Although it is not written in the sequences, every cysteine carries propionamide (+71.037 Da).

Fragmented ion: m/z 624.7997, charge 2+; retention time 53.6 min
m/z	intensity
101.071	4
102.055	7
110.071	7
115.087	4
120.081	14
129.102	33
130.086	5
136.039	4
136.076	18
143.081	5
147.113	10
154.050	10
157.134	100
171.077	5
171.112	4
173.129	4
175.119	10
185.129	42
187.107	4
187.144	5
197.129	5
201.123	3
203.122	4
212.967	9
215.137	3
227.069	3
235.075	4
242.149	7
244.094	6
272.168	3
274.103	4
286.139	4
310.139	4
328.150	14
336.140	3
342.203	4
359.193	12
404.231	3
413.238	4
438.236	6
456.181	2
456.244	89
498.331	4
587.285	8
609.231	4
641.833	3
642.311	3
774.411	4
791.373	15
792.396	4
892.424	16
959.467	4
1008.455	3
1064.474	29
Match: ALGDTGFMPPDK (99%)
Mods: none; Calculated monoisotopic mass: 1247.5856 Da; Error: -0.6 ppm; Intensity explained: 69%; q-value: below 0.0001; Protein: Serine/threonine-protein phosphatase PGAM5, mitochondrial (PGAM5, E1BIE7); Position in protein: 274-285; Protein's organism: Bos taurus; Residues whose order the peaks leave open: A1-L2, G6-F7, P10-D11
Fragment matches: y1 at 147.113, y3 at 359.193, y4 at 456.244, y5 at 587.285, y7 at 791.373, y8 at 892.424, y10 at 1064.474, b2 at 185.129, b3 at 242.149, y1-18 at 129.102, y1-17 at 130.086, y4-18 at 438.236, a2 at 157.134, int(LG) at 171.112, int(GDT) at 274.103, int(LGD) at 286.139, int(PPD) at 310.139, int(GFM) at 336.140, Imm-F at 120.081

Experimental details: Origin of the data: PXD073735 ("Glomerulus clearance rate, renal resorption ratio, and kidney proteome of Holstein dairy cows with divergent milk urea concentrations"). The origin of the sample is Bos taurus. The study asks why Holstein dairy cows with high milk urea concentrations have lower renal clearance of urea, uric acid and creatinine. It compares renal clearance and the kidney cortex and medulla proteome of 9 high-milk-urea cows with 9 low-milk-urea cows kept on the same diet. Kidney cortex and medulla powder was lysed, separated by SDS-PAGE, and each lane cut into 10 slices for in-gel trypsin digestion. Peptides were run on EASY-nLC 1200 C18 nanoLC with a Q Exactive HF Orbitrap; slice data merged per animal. Digestion protease: trypsin. Tandem mass spectra were obtained on Q Exactive HF.